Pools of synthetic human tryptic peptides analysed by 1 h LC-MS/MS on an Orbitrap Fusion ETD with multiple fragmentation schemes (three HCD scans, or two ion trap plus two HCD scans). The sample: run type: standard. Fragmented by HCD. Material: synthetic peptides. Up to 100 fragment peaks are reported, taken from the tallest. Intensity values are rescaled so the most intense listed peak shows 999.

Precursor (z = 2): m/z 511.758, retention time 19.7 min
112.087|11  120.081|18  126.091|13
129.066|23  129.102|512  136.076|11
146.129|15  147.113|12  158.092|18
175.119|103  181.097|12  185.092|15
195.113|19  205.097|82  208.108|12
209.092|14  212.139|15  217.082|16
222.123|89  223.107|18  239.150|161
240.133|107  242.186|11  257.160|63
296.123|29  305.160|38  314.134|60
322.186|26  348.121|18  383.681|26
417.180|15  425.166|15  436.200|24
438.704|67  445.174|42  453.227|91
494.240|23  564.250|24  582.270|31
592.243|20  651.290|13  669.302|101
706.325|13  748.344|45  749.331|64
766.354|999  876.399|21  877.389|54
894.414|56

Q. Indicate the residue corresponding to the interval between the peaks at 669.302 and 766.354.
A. A residue mass of 97.053, that of proline (P), matches the observed gap of 97.052.

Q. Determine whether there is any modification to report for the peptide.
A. The answer is no.

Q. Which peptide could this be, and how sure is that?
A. KQPSEMFR (confidence 0.99)

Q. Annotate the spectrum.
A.
112.087 → imm. R-NH3
120.081 → imm. F
158.092 → y1-NH3
175.119 → y1
185.092 → internal PS
217.082 → internal SE
239.150 → b2-H2O
240.133 → b2-NH3
257.160 → b2
296.123 → internal PSE-H2O
305.160 → y2-NH3
314.134 → internal PSE
322.186 → y2
348.121 → internal SEM
383.681 → y6++
436.200 → y3-NH3
438.704 → y7-H2O++
445.174 → internal PSEM
453.227 → y3
582.270 → y4
592.243 → internal PSEMF
651.290 → y5-H2O
669.302 → y5
748.344 → y6-H2O
749.331 → y6-NH3
766.354 → y6
876.399 → y7-H2O
877.389 → y7-NH3
894.414 → y7

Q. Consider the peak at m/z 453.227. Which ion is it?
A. m/z 453.227 is due to y3, that is, the last 3 residues (MFR), charge 1+.

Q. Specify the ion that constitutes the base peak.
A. Ion: y6. m/z: 766.354. Corresponds to the last 6 residues (PSEMFR), charge 1+.

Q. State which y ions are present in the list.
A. y1, y2, y3, y4, y5, y6 and y7.